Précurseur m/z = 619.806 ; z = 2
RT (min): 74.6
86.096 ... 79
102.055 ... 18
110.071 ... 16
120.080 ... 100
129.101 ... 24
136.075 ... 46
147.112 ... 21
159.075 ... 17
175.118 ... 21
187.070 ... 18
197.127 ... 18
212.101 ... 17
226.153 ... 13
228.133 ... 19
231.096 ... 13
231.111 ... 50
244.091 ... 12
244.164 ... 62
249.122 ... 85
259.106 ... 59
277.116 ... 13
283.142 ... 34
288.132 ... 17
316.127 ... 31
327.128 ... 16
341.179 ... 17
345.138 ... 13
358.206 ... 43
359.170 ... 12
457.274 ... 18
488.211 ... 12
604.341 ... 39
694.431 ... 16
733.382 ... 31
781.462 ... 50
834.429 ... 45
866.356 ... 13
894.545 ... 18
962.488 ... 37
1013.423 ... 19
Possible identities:
1) EFGATEFVNPK [secure, 99%]
Elemental formula: C57H83N13O18; Calculated monoisotopic mass: 1237.5979 Da; Intensity explained: 58%; Bonds covered: 8 of 10; Measured neutral mass: 1237.597 Da
Interpreted peaks: a1 at 102.055, imm. F at 120.080, y1-H2O at 129.101, y1 at 147.112, internal NP at 212.101, y2-H2O at 226.153, internal TE at 231.096, y2 at 244.164, a2 at 249.122, b2-H2O at 259.106, b2 at 277.116, b3-H2O at 316.127, y3-NH3 at 341.179, y3 at 358.206, y4 at 457.274, b5-H2O at 488.211, y5 at 604.341, y6 at 733.382, y7 at 834.429, y9 at 962.488
Further peaks fit a co-eluting peptide: DAGTISGLHVLR/2 at m/z 619.85, with y1 at 175.118, b2 at 187.070, b3 at 244.091, b4 at 345.138, y6 at 694.431, y7 at 781.462, y8 at 894.545

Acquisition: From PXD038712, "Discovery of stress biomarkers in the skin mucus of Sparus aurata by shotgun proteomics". Sample source (organism): Sparus aurata. Experimental condition: material: skin mucus; treatment: repeated net-handling. The digesting enzyme was trypsin. Acquired on Q Exactive.